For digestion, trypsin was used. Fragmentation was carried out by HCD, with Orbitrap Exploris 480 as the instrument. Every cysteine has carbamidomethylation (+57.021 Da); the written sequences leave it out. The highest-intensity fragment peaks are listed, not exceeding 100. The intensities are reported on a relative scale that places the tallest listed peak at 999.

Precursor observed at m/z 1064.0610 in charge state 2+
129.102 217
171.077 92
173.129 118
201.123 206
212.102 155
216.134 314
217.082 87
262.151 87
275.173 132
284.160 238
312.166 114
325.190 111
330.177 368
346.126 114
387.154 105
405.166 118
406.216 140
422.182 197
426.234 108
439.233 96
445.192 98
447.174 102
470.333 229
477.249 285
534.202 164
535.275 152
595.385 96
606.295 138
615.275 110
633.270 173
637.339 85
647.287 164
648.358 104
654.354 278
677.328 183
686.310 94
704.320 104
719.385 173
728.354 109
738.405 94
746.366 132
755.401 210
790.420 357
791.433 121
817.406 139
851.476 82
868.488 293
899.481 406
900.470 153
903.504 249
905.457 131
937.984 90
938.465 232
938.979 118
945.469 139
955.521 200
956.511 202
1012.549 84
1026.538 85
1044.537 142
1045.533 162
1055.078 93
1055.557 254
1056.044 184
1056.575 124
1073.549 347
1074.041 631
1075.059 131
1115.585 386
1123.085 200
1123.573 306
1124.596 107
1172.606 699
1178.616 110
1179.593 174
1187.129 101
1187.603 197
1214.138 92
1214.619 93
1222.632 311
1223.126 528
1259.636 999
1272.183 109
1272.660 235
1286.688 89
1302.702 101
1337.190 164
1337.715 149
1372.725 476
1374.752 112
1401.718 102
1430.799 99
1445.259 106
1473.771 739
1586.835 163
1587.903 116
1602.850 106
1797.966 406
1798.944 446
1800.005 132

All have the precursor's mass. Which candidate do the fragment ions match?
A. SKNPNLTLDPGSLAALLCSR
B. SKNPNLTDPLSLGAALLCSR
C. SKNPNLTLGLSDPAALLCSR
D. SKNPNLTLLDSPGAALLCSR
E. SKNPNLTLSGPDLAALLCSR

Option E: SKNPNLTLSGPDLAALLCSR. Matches among the b and y ions: 20 for A, 17 for B, 19 for C, 19 for D and 24 for E.

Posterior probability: 0.99
Fragment ions: [(1259.636, "y12"), (1473.771, "y14"), (1172.606, "y11"), (1372.725, "y13"), (899.481, "y17(2+)"), (1797.966, "y17"), (1115.585, "y10"), (330.177, "b3"), (790.420, "y7"), (216.134, "b2"), (868.488, "b8"), (654.354, "b6"), (1055.557, "p-17(2+)"), (903.504, "y8"), (755.401, "b7"), (956.511, "y18(2+)"), (955.521, "b9"), (422.182, "y3"), (719.385, "y6"), (1586.835, "y15"), (212.102, "internal NP"), (535.275, "y4"), (1337.715, "b13"), (312.166, "b3-18"), (426.234, "internal PNLT"), (648.358, "y5"), (262.151, "y2"), (637.339, "b6-17"), (1012.549, "b10"), (851.476, "b8-17")]
Further peaks fit a co-eluting peptide: ISTSEEVAQVGTISANGDKQVGLDIAEAMQK/3 at m/z 1063.87, with b2 201.123, y2 275.173, y4 477.249, y5 606.295, b6 647.287, y6 677.328